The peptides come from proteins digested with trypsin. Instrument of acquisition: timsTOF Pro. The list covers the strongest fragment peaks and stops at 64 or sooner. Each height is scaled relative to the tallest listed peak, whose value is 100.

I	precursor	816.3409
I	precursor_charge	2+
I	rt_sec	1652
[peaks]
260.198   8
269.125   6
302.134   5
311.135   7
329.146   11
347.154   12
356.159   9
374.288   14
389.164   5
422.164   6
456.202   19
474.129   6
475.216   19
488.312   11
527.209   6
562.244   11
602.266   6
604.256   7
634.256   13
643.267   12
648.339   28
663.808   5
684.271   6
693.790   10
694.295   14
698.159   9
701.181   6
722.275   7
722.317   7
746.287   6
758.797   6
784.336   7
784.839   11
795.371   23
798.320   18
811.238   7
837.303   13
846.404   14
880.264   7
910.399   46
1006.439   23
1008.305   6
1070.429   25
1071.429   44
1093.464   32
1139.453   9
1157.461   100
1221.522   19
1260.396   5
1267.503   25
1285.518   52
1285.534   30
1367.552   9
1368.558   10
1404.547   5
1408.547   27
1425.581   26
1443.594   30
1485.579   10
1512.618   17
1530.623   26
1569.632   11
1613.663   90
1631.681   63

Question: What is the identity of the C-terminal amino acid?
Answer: Lysine, K.

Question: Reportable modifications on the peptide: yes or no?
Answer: Yes, specifically carbamidomethylation on C7, oxidation on M9 and carbamidomethylation on C10.

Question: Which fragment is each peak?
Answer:
- y9, 1157.461
- y10, 1285.518
- y7, 910.399
- y9-64, 1093.464
- y12, 1443.594
- y5, 648.339
- y13, 1530.623
- y12-18, 1425.581
- y10-18, 1267.503
- y8, 1070.429
- y8-64, 1006.439
- y6, 795.371
- y10-64, 1221.522
- b5, 475.216
- y13-18, 1512.618
- y7-64, 846.404
- y11(2+) isotope, 694.295
- b8, 837.303
- y10-18(2+), 634.256
- y10(2+), 643.267
- b4, 347.154
- y4, 488.312
- b4-18, 329.146
- b6, 562.244
- precursor-64(2+) isotope, 784.839
- y11(2+), 693.790
- y11-18, 1368.558
- b13, 1485.579
- y9-18, 1139.453
- y2, 260.198
- b7, 722.275
- precursor-64(2+), 784.336
- y8-17(2+), 527.209

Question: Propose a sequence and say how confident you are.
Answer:
1. TSGTQSC[+57.0215]DM[+15.9949]C[+57.0215]DLLK	firm